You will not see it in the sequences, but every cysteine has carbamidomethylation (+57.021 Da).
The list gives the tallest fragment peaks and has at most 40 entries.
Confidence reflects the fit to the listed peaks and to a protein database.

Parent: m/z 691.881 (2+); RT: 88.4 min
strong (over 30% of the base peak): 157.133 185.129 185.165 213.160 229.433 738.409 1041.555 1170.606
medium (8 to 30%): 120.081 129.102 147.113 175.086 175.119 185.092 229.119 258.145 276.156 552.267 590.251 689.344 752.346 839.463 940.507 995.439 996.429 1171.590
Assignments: y1+ +R 175.12 | y6+ 738.41 | y7+ +T 839.46 | y8+ +T 940.51 | y9+ +T 1041.56 | y10+ +E 1170.61 | b2+ +VI 213.16 | a2+ 185.17 | immonium F 120.08
Interpretation: VIETTTTTTFIR, probability 99%
PTMs: none
Calculated monoisotopic mass: 1381.7453 Da
Backbone bonds with an ion: 6 of 11
Protein: AO13 ankyrin (unc-44, Q17343)
Position in protein: 5781-5792
Organism: Caenorhabditis elegans
Neutral mass: 1381.747 Da

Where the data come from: The sample comes from Caenorhabditis elegans. Experimental condition: material: whole animals, neuronal proteins labelled by TurboID; genotype: pkc-1(nj3) loss of function; pan-neuronal TurboID; time: young adult; extract: streptavidin-enriched proteins, total peptides. Enzymatic digestion was performed using trypsin. Fragmentation by HCD; spectra measured on Q Exactive HF.